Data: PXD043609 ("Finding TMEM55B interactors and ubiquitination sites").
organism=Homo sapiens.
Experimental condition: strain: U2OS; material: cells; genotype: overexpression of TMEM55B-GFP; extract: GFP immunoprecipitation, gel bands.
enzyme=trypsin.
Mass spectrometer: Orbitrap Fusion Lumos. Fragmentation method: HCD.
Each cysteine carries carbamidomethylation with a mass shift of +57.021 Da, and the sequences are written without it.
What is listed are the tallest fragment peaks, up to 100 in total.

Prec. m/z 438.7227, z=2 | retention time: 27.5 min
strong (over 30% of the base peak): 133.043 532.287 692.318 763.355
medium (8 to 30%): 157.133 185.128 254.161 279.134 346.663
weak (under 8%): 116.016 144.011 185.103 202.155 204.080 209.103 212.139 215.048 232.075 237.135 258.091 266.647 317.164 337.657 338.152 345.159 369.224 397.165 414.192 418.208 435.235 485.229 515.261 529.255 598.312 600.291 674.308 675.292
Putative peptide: IACPRPY
Estimated confidence: 0.99
Mods: only the fixed ones
Formula: C39H61N11O10S
Theoretical neutral mass: 875.4324 Da
Error: -1.7 ppm
Explained intensity: 92%
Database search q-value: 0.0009
Taxon: Homo sapiens
Observed mass: 875.431 Da
Fragment matches: 279.134 y2 | 435.235 y3 | 532.287 y4 | 266.647 y4^2 | 692.318 y5 | 346.663 y5^2 | 763.355 y6 | 185.128 b2 | 345.159 b3 | 598.312 b5 | 418.208 y3-NH3 | 515.261 y4-NH3 | 675.292 y5-NH3 | 338.152 y5-NH3^2 | 157.133 a2 | 317.164 a3 | 204.080 AC-CO internal | 232.075 AC internal | 254.161 PR internal | 258.091 CP internal | 414.192 CPR internal | 485.229 ACPR internal | 133.043 C(cam) immonium